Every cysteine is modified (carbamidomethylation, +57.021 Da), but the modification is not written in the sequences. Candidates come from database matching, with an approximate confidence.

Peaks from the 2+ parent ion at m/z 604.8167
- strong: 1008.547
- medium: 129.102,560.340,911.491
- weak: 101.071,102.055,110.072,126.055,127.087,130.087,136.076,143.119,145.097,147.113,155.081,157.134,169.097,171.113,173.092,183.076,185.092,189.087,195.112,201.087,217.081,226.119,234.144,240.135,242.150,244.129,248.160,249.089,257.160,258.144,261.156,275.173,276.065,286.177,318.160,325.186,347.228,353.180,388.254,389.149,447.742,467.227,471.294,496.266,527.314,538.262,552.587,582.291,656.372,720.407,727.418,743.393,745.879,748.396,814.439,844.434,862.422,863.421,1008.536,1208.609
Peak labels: 147.113 y1 +K; 261.156 y2 +N; 471.294 y4 +PI; 656.372 y6 +NA; 814.439 y8 +SA; 911.491 y9 +P; 1008.547 y10 +P; 201.087 b2 +EA; 129.102 y1-H2O; 130.087 y1-NH3; 244.129 y2-NH3; 447.742 y9-NH3++; 496.266 y10-NH3++; 183.076 b2-H2O; 102.055 a1; 173.092 a2; 169.097 internal AP; 185.092 internal PS; 195.112 internal PP; 325.186 internal PIN; 353.180 internal APPS; 467.227 internal PPSAN; 538.262 internal PPSANA
Suggested sequence: EAPPSANAPINK
Conf.: 0.99
Precursor error: -0.7 ppm; Cleavages seen: 7 of 11; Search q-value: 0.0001; Organism: Danio rerio; Neutral mass: 1207.619 Da; Residues the ladder does not order: E1-A2, S5-A6, N7-A8, P9-I10

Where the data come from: Derived from Danio rerio. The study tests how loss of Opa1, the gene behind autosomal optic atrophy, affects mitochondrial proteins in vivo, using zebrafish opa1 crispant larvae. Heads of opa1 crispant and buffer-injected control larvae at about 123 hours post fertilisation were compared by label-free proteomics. Sample details: material: larval heads. Digestion enzyme: trypsin. The mass spectrometer was Q Exactive. Note that fragments of known charge are reported as if singly charged.